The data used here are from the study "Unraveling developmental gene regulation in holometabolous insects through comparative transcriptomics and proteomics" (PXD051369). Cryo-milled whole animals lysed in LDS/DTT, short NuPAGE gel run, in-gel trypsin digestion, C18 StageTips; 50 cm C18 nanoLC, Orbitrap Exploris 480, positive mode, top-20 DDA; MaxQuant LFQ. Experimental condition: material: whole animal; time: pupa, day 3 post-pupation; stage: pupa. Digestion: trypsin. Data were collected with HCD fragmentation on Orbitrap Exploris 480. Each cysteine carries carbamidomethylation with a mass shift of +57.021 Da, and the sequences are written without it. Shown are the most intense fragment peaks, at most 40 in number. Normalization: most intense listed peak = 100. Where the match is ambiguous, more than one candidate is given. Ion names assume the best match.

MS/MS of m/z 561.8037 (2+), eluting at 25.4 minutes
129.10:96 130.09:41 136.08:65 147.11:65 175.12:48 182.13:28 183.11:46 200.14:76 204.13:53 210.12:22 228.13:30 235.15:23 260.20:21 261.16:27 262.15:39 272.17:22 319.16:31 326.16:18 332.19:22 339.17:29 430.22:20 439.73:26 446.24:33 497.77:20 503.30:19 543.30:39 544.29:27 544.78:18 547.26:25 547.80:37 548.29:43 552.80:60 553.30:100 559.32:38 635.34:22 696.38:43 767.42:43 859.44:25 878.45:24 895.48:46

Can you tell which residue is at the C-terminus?
Lysine, K.

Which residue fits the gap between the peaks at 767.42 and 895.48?
The distance between the peaks is 128.06, which fits the residue mass of glutamine (Q), 128.06.

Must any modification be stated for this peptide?
No modifications to list.

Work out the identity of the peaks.
| m/z | ion |
|---|---|
| 147.11 | y1 |
| 204.13 | y2 |
| 261.16 | y3 |
| 332.19 | y4 |
| 446.24 | y5 |
| 559.32 | y6 |
| 696.38 | y7 |
| 767.42 | y8 |
| 895.48 | y9 |
| 497.77 | y10++ |
| 228.13 | b2 |
| 129.10 | y1-H2O |
| 130.09 | y1-NH3 |
| 878.45 | y9-NH3 |
| 439.73 | y9-NH3++ |
| 210.12 | b2-H2O |
| 339.17 | b3-NH3 |
| 547.26 | b5-NH3 |
| 200.14 | a2 |
| 552.80 | precursor-H2O++ |
| 553.30 | precursor-NH3++ |

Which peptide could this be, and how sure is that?
QVQAHLNAGGK
Conf.: high

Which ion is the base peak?
m/z 553.30 is due to precursor-NH3++, that is, the whole peptide after loss of ammonia.

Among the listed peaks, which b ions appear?
b2.